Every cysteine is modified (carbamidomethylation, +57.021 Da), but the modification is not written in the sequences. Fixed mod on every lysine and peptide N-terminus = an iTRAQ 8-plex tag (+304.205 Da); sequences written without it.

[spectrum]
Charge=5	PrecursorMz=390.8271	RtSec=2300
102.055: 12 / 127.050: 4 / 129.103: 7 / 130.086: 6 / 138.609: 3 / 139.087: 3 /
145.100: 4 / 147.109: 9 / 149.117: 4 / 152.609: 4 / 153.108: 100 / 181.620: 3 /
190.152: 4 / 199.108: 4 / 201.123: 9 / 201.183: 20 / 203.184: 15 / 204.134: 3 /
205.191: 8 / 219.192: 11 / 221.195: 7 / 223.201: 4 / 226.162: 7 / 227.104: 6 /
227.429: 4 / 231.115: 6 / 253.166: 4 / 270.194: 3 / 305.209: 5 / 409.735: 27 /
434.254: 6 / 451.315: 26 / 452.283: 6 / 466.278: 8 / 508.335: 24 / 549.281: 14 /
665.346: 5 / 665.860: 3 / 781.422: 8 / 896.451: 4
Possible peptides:
1. EDLRLPEGDLGK | 99%
PTMs: only the fixed ones
Molecular formula: C71[13C]14H144N22[15N]2O27
Precursor error: -2.7 ppm
Bonds covered: 7 of 11
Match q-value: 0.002
Protein match: Eukaryotic translation initiation factor 5A (EIF5A, A0A8C2SHK4)
Residues: 139-150
Residues whose order the peaks leave open: L3-R4, P6-D9
Assigned peaks: 102.055 is E immonium, 226.162 is y1 2+, 305.209 is intact tag, 409.735 is b4 2+, 434.254 is b1, 451.315 is y1, 466.278 is b5 2+, 508.335 is y2, 549.281 is b2, 665.346 is b9 2+

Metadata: Species sampled: Capra hircus. The digesting enzyme was trypsin. The instrument used was Q Exactive HF.